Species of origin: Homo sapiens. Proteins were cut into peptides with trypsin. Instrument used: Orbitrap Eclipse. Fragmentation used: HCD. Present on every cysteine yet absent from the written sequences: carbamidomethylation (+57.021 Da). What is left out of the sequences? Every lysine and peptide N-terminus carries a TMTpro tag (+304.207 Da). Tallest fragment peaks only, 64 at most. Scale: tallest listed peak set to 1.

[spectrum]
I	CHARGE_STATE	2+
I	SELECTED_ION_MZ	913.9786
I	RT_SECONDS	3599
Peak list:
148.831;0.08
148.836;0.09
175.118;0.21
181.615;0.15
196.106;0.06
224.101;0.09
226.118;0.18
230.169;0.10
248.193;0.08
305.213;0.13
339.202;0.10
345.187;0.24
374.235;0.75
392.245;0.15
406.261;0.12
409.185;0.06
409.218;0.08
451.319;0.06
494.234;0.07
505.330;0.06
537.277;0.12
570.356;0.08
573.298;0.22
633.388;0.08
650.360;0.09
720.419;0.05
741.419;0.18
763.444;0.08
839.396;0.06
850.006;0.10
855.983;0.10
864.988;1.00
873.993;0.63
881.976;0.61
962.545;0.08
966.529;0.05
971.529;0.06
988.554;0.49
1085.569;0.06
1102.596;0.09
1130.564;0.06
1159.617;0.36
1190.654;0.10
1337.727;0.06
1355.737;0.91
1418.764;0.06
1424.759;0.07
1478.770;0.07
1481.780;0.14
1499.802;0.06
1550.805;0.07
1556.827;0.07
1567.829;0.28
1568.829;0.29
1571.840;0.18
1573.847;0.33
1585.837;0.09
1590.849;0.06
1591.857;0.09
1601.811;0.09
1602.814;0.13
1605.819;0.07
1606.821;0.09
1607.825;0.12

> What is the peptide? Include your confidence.
S[Phospho]PVGNPQLIQFSR
Est. probability: 99%

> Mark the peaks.
  175.118 y1
  305.213 cleaved tag
  339.202 int(PQL)
  409.218 y3
  537.277 y4
  570.356 b3-H3PO4
  650.360 y5
  741.419 b5-H3PO4
  763.444 y6
  839.396 b5
  864.988 precursor-H3PO4++
  966.529 b7-H3PO4
  971.529 y8-NH3
  988.554 y8
  1085.569 y9-NH3
  1102.596 y9
  1159.617 y10
  1337.727 y12-H2O
  1355.737 y12